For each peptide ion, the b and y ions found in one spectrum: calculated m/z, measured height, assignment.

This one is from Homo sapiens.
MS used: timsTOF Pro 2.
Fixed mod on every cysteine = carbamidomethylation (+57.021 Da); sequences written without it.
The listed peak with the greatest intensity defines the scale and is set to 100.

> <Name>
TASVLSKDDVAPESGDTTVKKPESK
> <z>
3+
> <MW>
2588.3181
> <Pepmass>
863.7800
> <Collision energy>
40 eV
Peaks
359.193 (78%) "b4"
460.240 (58%) "y4"
588.335 (88%) "y5"
687.404 (45%) "b7"
716.430 (100%) "y6"
751.888 (66%) "y14 2+"
787.407 (97%) "y15 2+"
917.457 (43%) "b9"
951.968 (99%) "y18 2+"
1016.526 (84%) "b10"
1059.532 (99%) "y20 2+"
1087.563 (55%) "b11"
1178.598 (86%) "b23 2+"
END

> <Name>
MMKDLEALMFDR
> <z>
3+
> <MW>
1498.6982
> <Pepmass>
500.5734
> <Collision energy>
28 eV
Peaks
263.088 (15%) "b2"
410.191 (53%) "b7 2+"
437.214 (65%) "y3"
506.210 (47%) "b4"
532.253 (41%) "b9 2+"
568.255 (57%) "y4"
619.294 (24%) "b5"
681.339 (100%) "y5"
748.337 (32%) "b6"
752.376 (28%) "y6"
819.374 (28%) "b7"
881.419 (39%) "y7"
932.458 (14%) "b8"
994.503 (38%) "y8"
1063.498 (14%) "b9"
1109.530 (36%) "y9"
END

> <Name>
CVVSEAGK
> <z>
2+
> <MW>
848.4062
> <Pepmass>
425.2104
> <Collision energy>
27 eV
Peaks
260.106 (58%) "b2"
275.171 (53%) "y3"
491.246 (27%) "y5"
590.314 (100%) "y6"
689.383 (31%) "y7"
END